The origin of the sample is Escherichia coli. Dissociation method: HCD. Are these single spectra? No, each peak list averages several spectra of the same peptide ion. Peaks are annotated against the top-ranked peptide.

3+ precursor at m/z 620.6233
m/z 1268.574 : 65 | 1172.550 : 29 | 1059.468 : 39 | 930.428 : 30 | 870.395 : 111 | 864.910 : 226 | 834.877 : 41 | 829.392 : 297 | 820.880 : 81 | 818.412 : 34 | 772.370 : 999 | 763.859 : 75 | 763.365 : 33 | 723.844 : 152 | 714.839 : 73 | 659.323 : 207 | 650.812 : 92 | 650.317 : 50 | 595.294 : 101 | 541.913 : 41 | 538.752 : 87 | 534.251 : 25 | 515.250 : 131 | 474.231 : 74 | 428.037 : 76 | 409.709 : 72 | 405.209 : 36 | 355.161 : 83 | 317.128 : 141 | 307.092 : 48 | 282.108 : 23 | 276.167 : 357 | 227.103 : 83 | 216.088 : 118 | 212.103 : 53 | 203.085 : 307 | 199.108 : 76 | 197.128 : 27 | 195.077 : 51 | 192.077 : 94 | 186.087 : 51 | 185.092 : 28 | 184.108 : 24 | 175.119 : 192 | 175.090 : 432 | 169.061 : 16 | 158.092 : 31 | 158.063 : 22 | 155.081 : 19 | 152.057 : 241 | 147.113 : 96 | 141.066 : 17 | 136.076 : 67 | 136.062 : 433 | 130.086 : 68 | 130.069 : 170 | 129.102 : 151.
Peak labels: 158.092 is y1-NH3; 175.090 is a2; 175.119 is y1; 184.108 is internal NP-CO; 186.087 is internal AN; 199.108 is internal PE-CO; 203.085 is b2; 212.103 is internal NP; 227.103 is internal PE; 276.167 is y2; 317.128 is b3; 355.161 is internal PEQ; 405.209 is y3; 409.709 is y6^2; 474.231 is y7^2; 515.250 is y12^3; 534.251 is y4; 538.752 is y8^2; 595.294 is y9^2; 650.317 is y10-H2O^2; 650.812 is y10-NH3^2; 659.323 is y10^2; 714.839 is y11-H2O^2; 723.844 is y11^2; 763.365 is y12-H2O^2; 763.859 is y12-NH3^2; 772.370 is y12^2; 818.412 is y6; 820.880 is y13-NH3^2; 829.392 is y13^2; 864.910 is y14^2; 930.428 is y7-NH3; 1059.468 is y8-NH3; 1172.550 is y9-NH3
Peptide: MANPEQLEEQREETR
Certainty: firm
Matched intensity: 70%
Backbone bonds with an ion: 13 of 14
Order not fixed by the main ion series: Q10-R11